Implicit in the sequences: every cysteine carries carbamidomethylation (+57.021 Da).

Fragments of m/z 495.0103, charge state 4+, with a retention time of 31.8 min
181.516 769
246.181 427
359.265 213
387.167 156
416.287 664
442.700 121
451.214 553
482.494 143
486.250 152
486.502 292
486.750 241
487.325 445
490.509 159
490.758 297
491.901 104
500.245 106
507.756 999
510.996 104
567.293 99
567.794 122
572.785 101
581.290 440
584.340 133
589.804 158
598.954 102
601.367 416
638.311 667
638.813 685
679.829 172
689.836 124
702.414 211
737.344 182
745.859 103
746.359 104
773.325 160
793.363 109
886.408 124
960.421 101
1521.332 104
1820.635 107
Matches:
1. KPGMTRDDLFNTNAGIVK: 0.99
PTMs: none
Formula: C85H141N25O27S
Error: -1.4 ppm
Matched intensity: 69%
Bonds covered: 9 of 17
Stretches of unproven order: K1-D8, V17-K18
What each peak is:
mz,ion
246.18,y2
359.27,y3
387.17,internal-PGMT
416.29,y4
442.70,b8-NH3 2+
451.21,b8 2+
487.33,y5
490.51,precursor-H2O 4+
490.76,precursor-NH3 4+
500.25,internal-RDDL
507.76,b9 2+
581.29,b10 2+
584.34,y6-NH3
601.37,y6
638.31,b11 2+
638.81,b11 2+ M+1
679.83,b12-H2O 2+
702.41,y7
737.34,b13-NH3 2+
745.86,b13 2+
746.36,b13 2+ M+1

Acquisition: Origin (species): Chlamydomonas reinhardtii. The sample: strain: CC-4422 (dhc1b-3, mt+); genotype: dhc1b-3 temperature-sensitive dynein-2 heavy chain mutant; material: cilia; treatment: 34 °C for 10 hours, in situ DSSO cross-linking; medium: Tris-acetate-phosphate (TAP); extract: DSSO cross-linked peptides, size exclusion chromatography fraction; fraction: SEC C4. The proteins had been digested by trypsin. The mass spectrometer used for acquisition was Orbitrap Eclipse.